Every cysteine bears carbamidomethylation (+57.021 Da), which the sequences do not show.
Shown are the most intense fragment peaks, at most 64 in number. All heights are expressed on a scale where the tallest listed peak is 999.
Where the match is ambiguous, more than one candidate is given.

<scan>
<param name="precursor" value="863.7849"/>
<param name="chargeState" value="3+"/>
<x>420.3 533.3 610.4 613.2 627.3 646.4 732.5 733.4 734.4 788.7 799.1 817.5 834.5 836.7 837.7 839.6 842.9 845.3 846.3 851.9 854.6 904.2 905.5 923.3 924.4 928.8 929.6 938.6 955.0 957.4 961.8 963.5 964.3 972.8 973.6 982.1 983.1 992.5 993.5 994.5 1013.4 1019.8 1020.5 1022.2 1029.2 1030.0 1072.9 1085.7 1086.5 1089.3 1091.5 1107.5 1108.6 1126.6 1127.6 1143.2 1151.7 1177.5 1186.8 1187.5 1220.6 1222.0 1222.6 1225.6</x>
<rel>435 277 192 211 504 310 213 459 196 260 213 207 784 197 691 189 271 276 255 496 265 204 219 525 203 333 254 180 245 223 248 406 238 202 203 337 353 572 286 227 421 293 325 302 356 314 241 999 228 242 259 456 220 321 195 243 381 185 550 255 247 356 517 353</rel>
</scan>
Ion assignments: 420.3 y(4), 533.3 y(5), 646.4 y(6), 733.4 y(7), 834.5 y(8), 905.5 y(9), 992.5 y(10), 1107.5 y(11), 1220.6 y(12), 732.5 y(15)(2+), 938.6 y(19)(2+), 982.1 y(20)(2+), 627.3 b(6), 1013.4 b(10), 1126.6 b(11), 1225.6 b(12), 842.9 b(17)(2+), 1029.2 b(21)(2+), 1085.7 b(22)(2+), 1186.8 b(24)(2+), 1222.0 b(25)(2+), 836.7 y(17)-H2O(2+), 963.5 b(20)-H2O(2+), 734.4 y(7) isotope, 993.5 y(10) isotope, 1108.6 y(11) isotope, 1127.6 b(11) isotope
Candidates, best first:
  ADVQNVSGELIVSGLDSATSLIMAAK | confident, 99%
Modified residues: none
Calculated monoisotopic mass: 2588.3367 Da
Precursor error: -1.5 ppm
Bonds covered: 16 of 25
Order not shown by the fragments: A1-V6, G8-L10, S13-G14, M23-A24

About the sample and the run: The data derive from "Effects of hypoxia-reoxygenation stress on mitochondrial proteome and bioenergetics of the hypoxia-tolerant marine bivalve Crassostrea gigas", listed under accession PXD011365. The sample derives from Magallana gigas. The sample: material: gill mitochondria; extract: phosphoprotein-enriched mitochondrial proteins. The digesting enzyme was trypsin. Fragment m/z values are accurate only to about 0.5.